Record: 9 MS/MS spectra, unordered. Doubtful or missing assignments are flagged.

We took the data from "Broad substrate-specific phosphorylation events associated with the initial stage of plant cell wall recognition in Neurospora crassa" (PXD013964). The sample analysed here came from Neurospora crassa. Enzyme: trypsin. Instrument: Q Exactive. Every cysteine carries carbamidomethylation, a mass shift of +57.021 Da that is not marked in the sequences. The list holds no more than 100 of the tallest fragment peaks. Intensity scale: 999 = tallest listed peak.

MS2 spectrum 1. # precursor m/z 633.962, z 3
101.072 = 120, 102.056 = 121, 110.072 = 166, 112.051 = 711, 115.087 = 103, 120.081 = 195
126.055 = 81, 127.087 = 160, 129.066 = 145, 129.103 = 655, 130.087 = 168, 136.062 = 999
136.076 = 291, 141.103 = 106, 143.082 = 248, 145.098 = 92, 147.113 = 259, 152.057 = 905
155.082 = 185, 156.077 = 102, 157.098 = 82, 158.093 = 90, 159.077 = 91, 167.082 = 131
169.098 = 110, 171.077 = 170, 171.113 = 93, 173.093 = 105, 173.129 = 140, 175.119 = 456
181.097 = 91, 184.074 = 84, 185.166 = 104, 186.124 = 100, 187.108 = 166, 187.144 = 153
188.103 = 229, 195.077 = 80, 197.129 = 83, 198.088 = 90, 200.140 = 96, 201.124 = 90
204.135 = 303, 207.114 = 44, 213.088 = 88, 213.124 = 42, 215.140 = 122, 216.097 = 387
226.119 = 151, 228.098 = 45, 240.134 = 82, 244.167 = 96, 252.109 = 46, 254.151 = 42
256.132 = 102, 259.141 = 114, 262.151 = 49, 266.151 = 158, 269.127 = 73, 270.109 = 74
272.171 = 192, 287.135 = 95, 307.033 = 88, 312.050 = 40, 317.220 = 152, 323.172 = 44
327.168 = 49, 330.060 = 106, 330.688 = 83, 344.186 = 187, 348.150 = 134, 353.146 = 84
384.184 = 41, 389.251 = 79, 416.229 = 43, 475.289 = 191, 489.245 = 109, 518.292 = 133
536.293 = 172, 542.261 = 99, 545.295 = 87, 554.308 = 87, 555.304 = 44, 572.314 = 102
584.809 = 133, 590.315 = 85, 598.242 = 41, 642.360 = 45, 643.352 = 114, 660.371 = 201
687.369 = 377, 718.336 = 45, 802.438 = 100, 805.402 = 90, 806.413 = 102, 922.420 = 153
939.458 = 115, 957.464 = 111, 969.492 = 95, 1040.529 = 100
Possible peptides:
* NTASSVATLS[+79.9663]SNPDGTLGK (55%)
* NTASSVATLSS[+79.9663]NPDGTLGK (15%)
* NTASSVAT[+79.9663]LSSNPDGTLGK (15%)
* NTASS[+79.9663]VATLSSNPDGTLGK (10%)
Too few site-determining ions to place the modification firmly.
Ion assignments, taking the likeliest candidate: [(129.103, "y1-H2O"), (130.087, "y1-NH3"), (147.113, "y1"), (186.124, "y2-H2O"), (187.108, "y2-NH3"), (188.103, "a2"), (198.088, "b2-H2O"), (201.124, "y4-NH3^2+"), (204.135, "y2"), (216.097, "b2"), (259.141, "a3"), (269.127, "b3-H2O"), (270.109, "b3-NH3"), (287.135, "b3"), (317.220, "y3"), (344.186, "y7^2+"), (475.289, "y5"), (542.261, "b6-H2O"), (590.315, "y6"), (687.369, "y7"), (957.464, "y10-H3PO4")]

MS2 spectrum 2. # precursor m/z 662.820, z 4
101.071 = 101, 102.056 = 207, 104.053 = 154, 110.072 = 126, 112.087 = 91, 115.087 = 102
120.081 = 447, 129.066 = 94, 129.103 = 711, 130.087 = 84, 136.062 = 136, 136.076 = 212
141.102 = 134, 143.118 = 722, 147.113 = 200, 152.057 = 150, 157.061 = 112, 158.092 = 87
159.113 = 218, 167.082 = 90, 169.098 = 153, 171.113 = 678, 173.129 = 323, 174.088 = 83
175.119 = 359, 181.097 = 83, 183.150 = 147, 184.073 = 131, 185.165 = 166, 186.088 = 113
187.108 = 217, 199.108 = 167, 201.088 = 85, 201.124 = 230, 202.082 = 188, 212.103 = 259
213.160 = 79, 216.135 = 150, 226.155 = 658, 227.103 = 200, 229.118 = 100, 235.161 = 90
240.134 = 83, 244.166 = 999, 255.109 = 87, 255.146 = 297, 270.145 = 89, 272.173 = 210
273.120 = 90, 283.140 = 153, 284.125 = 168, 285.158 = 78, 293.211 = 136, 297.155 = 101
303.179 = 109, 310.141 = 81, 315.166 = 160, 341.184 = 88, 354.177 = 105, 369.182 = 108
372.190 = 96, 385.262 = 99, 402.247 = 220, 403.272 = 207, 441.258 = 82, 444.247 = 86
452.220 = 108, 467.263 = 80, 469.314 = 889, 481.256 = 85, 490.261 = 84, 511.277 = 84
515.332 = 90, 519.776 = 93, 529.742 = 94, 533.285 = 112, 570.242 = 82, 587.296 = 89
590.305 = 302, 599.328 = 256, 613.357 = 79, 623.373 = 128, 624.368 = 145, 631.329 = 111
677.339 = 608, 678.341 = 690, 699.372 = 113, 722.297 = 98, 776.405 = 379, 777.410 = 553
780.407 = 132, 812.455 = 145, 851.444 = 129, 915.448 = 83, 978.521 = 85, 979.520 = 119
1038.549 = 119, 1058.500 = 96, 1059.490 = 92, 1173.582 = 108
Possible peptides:
* VANSIVSKEPADMST[+79.9663]PELDDPKPK (35%)
* VANSIVSKEPADMS[+79.9663]TPELDDPKPK (30%)
* VANSIVS[+79.9663]KEPADMSTPELDDPKPK (20%)
* none of these (15%)
Too few site-determining ions to place the modification firmly.
Ion assignments, taking the likeliest candidate: [(102.056, "imm(E)"), (104.053, "imm(M)"), (129.103, "y1-H2O"), (130.087, "y1-NH3"), (143.118, "a2"), (147.113, "y1"), (171.113, "b2"), (226.155, "y2-H2O"), (235.161, "y4^2+"), (244.166, "y2"), (255.109, "int(ANS-H2O)"), (273.120, "int(ANS)"), (284.125, "int(PAD)"), (285.158, "b3"), (297.155, "int(NSI-H2O)"), (315.166, "int(NSI)"), (341.184, "y6-H2O^2+"), (354.177, "b4-H2O"), (372.190, "b4"), (444.247, "int(VSKE)"), (467.263, "b5-H2O"), (469.314, "y4"), (519.776, "y9^2+"), (570.242, "int(PELDD)"), (699.372, "y6"), (812.455, "y7"), (1038.549, "y9")]

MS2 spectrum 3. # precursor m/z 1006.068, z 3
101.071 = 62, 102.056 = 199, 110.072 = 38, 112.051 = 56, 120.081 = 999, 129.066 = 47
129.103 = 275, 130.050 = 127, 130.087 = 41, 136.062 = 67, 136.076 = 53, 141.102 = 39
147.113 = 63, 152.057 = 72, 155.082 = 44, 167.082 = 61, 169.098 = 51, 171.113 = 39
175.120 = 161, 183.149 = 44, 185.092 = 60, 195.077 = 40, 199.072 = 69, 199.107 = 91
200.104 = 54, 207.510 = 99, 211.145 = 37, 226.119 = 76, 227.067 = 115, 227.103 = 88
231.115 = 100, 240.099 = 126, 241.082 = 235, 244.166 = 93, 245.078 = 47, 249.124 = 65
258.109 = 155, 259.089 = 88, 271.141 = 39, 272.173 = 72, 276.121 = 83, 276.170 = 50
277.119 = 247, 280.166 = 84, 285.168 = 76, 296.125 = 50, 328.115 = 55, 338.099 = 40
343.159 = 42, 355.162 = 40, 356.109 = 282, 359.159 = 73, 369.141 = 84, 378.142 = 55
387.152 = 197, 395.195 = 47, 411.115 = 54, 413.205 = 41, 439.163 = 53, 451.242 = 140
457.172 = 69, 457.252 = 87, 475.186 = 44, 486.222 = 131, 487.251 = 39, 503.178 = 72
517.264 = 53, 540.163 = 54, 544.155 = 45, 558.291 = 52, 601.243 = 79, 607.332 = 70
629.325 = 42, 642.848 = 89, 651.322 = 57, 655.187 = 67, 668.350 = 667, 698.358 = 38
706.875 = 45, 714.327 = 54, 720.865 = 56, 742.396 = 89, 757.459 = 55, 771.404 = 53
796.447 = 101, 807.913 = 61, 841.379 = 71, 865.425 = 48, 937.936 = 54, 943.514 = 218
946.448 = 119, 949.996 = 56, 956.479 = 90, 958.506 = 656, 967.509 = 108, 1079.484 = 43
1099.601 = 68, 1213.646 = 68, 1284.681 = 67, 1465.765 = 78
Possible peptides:
* [-17.0265]-QDEFEES[+79.9663]DDEDMAQANGVFKPNGPQR (99%)
Chemical formula: C122H179N34O52PS | Bond coverage: 15 of 25
Ion assignments: [(101.071, "imm(Q)"), (102.056, "imm(E)"), (120.081, "imm(F)"), (175.120, "y1"), (199.072, "a2"), (227.067, "b2"), (271.141, "int(AQA)"), (285.168, "y2-H2O"), (328.115, "a3"), (338.099, "b3-H2O"), (356.109, "b3"), (457.252, "y4"), (475.186, "a4"), (503.178, "b4"), (607.332, "y11^2+"), (642.848, "y12^2+"), (651.322, "y6-NH3"), (668.350, "y6"), (698.358, "y13-NH3^2+"), (706.875, "y13^2+"), (742.396, "y14^2+"), (796.447, "y7"), (807.913, "y15^2+"), (865.425, "y16^2+"), (943.514, "y8"), (1079.484, "y20-H3PO4^2+"), (1099.601, "y10"), (1213.646, "y11"), (1284.681, "y12")]

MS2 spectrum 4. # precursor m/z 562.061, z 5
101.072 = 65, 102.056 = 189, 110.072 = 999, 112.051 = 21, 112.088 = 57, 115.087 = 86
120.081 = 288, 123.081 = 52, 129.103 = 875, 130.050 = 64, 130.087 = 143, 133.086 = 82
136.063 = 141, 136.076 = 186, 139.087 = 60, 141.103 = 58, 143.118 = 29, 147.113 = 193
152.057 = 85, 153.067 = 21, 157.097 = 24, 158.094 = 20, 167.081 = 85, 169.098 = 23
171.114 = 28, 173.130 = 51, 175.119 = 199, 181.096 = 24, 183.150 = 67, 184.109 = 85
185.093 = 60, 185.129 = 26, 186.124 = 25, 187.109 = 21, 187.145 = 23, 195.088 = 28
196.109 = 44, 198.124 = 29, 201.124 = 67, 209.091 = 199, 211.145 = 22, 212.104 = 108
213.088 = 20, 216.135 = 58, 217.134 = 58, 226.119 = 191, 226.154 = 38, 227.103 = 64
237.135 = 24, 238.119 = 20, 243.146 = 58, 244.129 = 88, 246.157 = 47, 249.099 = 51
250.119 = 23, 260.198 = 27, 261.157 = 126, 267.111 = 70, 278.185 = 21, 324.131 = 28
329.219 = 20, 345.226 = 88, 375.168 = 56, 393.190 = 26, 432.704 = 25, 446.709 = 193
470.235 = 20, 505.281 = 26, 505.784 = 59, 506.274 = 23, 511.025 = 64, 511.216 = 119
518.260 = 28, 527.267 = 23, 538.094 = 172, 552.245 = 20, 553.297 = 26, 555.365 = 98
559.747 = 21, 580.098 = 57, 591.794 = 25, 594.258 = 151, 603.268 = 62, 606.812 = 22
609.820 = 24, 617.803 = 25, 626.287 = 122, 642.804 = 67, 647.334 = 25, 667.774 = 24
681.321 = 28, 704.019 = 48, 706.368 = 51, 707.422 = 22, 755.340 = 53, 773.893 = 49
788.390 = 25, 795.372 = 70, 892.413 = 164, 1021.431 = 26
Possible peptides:
* NKGS[+79.9663]TESLRPKDEPSAHPNYQENK (40%)
* NKGSTES[+79.9663]LRPKDEPSAHPNYQENK (25%)
* NKGST[+79.9663]ESLRPKDEPSAHPNYQENK (20%)
* none of these (15%)
Too few site-determining ions to place the modification firmly.
Ion assignments, taking the likeliest candidate: [(101.072, "imm(Q)"), (102.056, "imm(E)"), (110.072, "imm(H)"), (112.088, "imm(R-NH3)"), (129.103, "y1-H2O"), (130.087, "y1-NH3"), (136.076, "imm(Y)"), (147.113, "y1"), (226.119, "b2-NH3"), (243.146, "b2"), (244.129, "y2-NH3"), (261.157, "y2"), (375.168, "int(PNY)"), (393.190, "int(PSAH)"), (446.709, "y7^2+"), (470.235, "b5-H3PO4"), (518.260, "y4"), (642.804, "y11^2+"), (681.321, "y5"), (704.019, "y18^3+"), (795.372, "y6"), (892.413, "y7")]

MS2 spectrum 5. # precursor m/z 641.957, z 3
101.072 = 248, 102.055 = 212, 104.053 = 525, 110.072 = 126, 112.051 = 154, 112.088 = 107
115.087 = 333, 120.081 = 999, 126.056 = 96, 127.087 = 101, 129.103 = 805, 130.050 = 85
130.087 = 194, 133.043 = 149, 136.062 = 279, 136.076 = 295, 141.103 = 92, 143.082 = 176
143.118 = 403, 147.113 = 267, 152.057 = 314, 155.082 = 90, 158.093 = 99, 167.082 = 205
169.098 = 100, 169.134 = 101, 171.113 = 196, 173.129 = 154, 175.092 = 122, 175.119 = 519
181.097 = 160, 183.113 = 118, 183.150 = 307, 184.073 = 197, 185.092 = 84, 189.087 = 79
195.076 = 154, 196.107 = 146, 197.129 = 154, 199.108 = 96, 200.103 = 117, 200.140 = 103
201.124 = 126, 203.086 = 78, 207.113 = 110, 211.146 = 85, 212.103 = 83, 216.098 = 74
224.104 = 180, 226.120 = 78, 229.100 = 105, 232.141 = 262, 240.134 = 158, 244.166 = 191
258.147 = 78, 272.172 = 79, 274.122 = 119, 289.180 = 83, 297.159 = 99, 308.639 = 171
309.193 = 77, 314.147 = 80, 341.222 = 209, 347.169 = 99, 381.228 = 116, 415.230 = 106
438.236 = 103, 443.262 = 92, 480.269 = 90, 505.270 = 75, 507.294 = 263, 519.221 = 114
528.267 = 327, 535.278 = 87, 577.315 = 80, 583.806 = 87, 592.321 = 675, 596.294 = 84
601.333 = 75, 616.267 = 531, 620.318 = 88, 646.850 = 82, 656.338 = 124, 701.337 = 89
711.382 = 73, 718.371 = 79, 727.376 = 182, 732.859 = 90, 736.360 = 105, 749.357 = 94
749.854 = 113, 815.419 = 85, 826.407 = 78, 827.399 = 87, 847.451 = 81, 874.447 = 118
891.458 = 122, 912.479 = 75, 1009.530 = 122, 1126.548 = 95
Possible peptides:
* RTTPAEAFGS[+79.9663]PIPGDDGR (99%)
Chemical formula: C78H123N24O31P | Bond coverage: 9 of 17
Ion assignments: [(102.055, "imm(E)"), (112.088, "imm(R-NH3)"), (120.081, "imm(F)"), (158.093, "y1-NH3"), (175.119, "y1"), (232.141, "y2"), (308.639, "y6^2+"), (347.169, "y3"), (519.221, "y5"), (616.267, "y6"), (656.338, "b6"), (727.376, "b7"), (826.407, "y8"), (874.447, "b8")]

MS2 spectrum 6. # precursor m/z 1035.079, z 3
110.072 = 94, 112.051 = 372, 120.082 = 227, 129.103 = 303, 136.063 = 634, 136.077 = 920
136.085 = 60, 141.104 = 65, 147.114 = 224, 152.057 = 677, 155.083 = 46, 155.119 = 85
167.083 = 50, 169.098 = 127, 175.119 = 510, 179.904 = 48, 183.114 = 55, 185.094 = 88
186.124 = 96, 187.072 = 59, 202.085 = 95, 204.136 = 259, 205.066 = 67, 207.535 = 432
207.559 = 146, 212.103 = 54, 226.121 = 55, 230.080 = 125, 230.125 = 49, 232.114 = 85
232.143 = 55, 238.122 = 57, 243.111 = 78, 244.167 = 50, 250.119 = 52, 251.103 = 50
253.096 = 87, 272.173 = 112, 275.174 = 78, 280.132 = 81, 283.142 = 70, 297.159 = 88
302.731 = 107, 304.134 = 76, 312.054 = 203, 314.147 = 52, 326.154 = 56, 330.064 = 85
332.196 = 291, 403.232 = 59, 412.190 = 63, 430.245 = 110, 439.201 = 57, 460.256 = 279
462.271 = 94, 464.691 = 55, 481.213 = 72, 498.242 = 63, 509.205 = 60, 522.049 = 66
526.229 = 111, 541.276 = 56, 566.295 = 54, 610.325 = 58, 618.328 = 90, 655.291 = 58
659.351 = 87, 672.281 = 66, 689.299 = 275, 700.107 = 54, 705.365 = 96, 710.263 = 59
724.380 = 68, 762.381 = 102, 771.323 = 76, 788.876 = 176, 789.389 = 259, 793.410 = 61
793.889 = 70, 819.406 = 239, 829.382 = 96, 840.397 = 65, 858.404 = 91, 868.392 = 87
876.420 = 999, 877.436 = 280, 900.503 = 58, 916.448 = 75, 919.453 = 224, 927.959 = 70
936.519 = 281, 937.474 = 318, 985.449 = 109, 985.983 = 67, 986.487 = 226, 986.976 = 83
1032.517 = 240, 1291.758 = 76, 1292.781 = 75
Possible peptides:
* S[+79.9663]INDNYSYNSSSAYDYM[+15.9949]GVGGGSGTGAGAGK (80%)
* SINDNYS[+79.9663]YNSSSAYDYM[+15.9949]GVGGGSGTGAGAGK (5%)
* none of these (15%)
Too few site-determining ions to place the modification firmly.
Ion assignments, taking the likeliest candidate: [(129.103, "y1-H2O"), (136.077, "imm(Y)"), (147.114, "y1"), (183.114, "b2-H3PO4"), (186.124, "y2-H2O"), (202.085, "int(GGS)"), (204.136, "y2"), (253.096, "a2"), (275.174, "y3"), (297.159, "b3-H3PO4"), (304.134, "int(M[+15.9949]GV)"), (332.196, "y4"), (403.232, "y5"), (412.190, "b4-H3PO4"), (460.256, "y6"), (526.229, "b5-H3PO4"), (618.328, "y8"), (689.299, "b6-H3PO4"), (705.365, "y9"), (762.381, "y10"), (819.406, "y11"), (876.420, "y12"), (1032.517, "y14")]

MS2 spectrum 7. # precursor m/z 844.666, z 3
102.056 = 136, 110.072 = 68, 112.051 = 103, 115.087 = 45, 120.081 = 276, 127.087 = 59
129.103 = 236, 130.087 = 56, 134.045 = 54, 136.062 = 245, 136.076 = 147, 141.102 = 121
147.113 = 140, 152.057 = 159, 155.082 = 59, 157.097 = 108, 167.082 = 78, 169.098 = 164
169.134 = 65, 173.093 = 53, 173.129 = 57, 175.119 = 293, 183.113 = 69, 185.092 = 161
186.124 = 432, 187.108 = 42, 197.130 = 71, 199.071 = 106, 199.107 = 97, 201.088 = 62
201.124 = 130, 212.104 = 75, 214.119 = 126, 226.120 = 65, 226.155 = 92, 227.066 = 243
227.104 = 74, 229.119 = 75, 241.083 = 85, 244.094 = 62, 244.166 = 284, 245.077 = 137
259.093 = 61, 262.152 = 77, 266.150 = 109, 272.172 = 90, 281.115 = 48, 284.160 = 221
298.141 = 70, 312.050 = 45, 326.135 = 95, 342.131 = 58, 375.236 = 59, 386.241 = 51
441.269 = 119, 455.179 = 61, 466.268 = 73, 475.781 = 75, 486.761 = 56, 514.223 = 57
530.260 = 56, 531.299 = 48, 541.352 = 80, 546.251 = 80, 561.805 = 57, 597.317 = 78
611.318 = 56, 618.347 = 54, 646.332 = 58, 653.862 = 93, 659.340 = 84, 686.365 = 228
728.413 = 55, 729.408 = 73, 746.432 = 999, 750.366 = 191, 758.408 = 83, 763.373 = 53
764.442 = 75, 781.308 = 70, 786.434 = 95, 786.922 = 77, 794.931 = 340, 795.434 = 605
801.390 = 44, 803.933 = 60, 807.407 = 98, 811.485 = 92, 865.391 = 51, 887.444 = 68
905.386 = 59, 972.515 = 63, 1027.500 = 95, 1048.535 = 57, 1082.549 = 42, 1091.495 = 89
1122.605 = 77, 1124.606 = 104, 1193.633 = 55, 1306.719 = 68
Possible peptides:
* NVEEDNESDLS[+79.9663]EPEDPMM[+15.9949]LSR (60%)
* NVEEDNES[+79.9663]DLSEPEDPMM[+15.9949]LSR (15%)
* NVEEDNES[+79.9663]DLSEPEDPM[+15.9949]MLSR (10%)
Too few site-determining ions to place the modification firmly.
Ion assignments, taking the likeliest candidate: [(102.056, "imm(E)"), (175.119, "y1"), (186.124, "a2"), (214.119, "b2"), (262.152, "y2"), (326.135, "b3-NH3"), (375.236, "y3"), (455.179, "b4-NH3"), (546.251, "y9^2+"), (686.365, "y6-CH4SO"), (750.366, "y6"), (801.390, "y7-CH4SO"), (865.391, "y7"), (1091.495, "y9")]

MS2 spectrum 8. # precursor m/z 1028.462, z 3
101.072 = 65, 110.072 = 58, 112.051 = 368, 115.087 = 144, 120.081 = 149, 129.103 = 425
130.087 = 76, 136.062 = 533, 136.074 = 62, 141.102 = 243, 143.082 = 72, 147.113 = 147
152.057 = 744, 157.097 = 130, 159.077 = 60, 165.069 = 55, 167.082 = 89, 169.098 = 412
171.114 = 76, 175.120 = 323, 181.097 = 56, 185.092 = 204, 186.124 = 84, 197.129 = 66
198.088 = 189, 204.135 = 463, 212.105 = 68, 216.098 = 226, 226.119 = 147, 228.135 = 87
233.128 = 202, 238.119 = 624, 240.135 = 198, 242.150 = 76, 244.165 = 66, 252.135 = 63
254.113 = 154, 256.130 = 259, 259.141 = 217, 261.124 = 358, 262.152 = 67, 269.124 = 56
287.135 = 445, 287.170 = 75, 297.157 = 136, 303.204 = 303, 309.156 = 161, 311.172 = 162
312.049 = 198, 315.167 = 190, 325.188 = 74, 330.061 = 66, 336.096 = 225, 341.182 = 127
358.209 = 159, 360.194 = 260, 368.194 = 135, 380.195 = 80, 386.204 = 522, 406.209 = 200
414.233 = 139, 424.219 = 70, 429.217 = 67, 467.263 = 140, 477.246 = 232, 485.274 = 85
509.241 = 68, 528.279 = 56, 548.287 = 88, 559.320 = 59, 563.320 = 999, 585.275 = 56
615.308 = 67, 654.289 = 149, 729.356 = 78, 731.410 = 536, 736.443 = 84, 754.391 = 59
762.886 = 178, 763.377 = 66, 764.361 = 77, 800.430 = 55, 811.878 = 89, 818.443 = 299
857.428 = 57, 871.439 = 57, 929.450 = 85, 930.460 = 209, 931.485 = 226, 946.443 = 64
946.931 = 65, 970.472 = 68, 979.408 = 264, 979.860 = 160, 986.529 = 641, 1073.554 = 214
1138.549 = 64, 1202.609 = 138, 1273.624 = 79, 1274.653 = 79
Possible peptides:
* ASGAVVGSGTNS[+79.9663]PAPAS[+79.9663]PAAAESPASPAPYVGK (75%)
* ASGAVVGS[+79.9663]GTNSPAPAS[+79.9663]PAAAESPASPAPYVGK (10%)
* ASGAVVGSGT[+79.9663]NSPAPAS[+79.9663]PAAAESPASPAPYVGK (10%)
Too few site-determining ions to place the modification firmly.
Ion assignments, taking the likeliest candidate: [(129.103, "y1-H2O"), (130.087, "y1-NH3"), (136.074, "imm(Y)"), (147.113, "y1"), (159.077, "b2"), (186.124, "y2-H2O"), (198.088, "b3-H2O"), (204.135, "y2"), (216.098, "b3"), (228.135, "int(GAV)"), (238.119, "int(SPA-H2O)"), (240.135, "int(APA)"), (256.130, "int(SPA)"), (259.141, "a4"), (269.124, "b4-H2O"), (287.135, "b4"), (303.204, "y3"), (311.172, "int(PAAA)"), (315.167, "int(SGAV)"), (336.096, "int(S[+79.9663]PA)"), (358.209, "a5"), (360.194, "int(PYV)"), (368.194, "b5-H2O"), (386.204, "b5"), (424.219, "int(PASPA)"), (429.217, "int(PAPY)"), (467.263, "b6-H2O"), (485.274, "b6"), (528.279, "y11-H2O^2+"), (563.320, "y5"), (731.410, "y7"), (800.430, "y8-H2O"), (818.443, "y8"), (970.472, "b12-H3PO4"), (986.529, "y10"), (1073.554, "y11"), (1138.549, "b14-H3PO4"), (1202.609, "y12")]

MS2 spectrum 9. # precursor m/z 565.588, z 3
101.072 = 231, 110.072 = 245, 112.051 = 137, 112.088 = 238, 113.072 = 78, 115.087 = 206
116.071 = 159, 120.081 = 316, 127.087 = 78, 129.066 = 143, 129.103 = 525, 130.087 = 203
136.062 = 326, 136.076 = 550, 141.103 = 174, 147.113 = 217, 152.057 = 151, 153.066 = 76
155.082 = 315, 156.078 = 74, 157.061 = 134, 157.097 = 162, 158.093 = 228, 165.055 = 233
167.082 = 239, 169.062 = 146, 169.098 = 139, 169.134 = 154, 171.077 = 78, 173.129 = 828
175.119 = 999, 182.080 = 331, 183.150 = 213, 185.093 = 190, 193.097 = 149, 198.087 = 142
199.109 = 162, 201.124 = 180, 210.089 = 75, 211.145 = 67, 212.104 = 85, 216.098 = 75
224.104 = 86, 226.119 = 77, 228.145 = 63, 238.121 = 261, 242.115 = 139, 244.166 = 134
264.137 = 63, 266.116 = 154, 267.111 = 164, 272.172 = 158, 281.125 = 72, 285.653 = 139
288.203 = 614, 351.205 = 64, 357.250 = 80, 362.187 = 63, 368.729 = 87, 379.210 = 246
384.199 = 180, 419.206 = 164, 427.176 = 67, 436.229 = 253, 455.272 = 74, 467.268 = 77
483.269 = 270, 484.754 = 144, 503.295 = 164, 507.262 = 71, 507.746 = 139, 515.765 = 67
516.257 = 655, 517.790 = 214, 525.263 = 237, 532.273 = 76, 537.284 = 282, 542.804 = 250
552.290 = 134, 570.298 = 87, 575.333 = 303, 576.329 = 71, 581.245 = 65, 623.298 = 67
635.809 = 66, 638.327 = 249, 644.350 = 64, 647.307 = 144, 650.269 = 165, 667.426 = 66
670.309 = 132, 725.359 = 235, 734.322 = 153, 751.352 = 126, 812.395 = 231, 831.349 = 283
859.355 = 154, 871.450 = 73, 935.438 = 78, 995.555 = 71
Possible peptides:
* RAS[+79.9663]SVSSQSSTTGGFR (80%)
* RASS[+79.9663]VSSQSSTTGGFR (15%)
Too few site-determining ions to place the modification firmly.
Ion assignments, taking the likeliest candidate: [(101.072, "imm(Q)"), (112.088, "imm(R-NH3)"), (120.081, "imm(F)"), (158.093, "y1-NH3"), (175.119, "y1"), (198.087, "int(TGG-H2O)"), (216.098, "int(TGG)"), (228.145, "b2"), (285.653, "b6-H3PO4^2+"), (362.187, "y3-NH3"), (379.210, "y3"), (384.199, "b4-H3PO4"), (419.206, "y4-NH3"), (436.229, "y4"), (483.269, "b5-H3PO4"), (537.284, "y5"), (570.298, "b6-H3PO4"), (581.245, "b5"), (638.327, "y6"), (650.269, "b6-H2O"), (725.359, "y7"), (734.322, "y14^2+"), (812.395, "y8")]